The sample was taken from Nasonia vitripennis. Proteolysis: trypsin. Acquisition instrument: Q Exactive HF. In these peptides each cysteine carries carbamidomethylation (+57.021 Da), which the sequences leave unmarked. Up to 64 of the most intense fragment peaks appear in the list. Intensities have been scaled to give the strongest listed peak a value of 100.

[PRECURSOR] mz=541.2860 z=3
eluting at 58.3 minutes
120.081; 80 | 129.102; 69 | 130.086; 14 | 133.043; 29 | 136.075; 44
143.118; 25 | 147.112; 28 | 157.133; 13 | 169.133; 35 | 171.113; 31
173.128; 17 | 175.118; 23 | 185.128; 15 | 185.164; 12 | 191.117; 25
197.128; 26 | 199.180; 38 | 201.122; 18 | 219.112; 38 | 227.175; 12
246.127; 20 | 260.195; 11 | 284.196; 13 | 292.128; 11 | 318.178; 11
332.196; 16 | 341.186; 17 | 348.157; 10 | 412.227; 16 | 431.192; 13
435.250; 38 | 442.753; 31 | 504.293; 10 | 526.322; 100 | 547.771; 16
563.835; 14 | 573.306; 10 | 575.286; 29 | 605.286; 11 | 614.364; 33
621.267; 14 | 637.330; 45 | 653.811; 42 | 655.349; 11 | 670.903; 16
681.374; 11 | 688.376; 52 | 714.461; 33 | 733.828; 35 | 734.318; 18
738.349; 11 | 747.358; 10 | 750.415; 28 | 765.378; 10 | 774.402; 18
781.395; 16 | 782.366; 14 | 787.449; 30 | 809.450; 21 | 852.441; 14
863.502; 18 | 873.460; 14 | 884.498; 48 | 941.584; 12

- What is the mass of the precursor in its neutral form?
  1620.836 Da; that is (m/z − 1.00728) times 3.

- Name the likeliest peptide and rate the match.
  M(+15.99)SLYGAVPVLYAHGK (confidence 99%)

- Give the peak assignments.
  m/z 129.102: y1-H2O
m/z 130.086: y1-NH3
m/z 136.075: Y immonium
m/z 147.112: y1
m/z 292.128: internal-YGA
m/z 341.186: y3
m/z 348.157: b3
m/z 412.227: y4
m/z 442.753: y8²⁺
m/z 575.286: y5
m/z 621.267: b6-H2O
m/z 681.374: internal-PVLYAH
m/z 688.376: y6
m/z 738.349: b7
m/z 787.449: y7
m/z 884.498: y8
Probably mixed in: FALIYAGAQK (2+, m/z 541.31): b2 219.112, b3 332.196, y6 637.330, y7 750.415, y8 863.502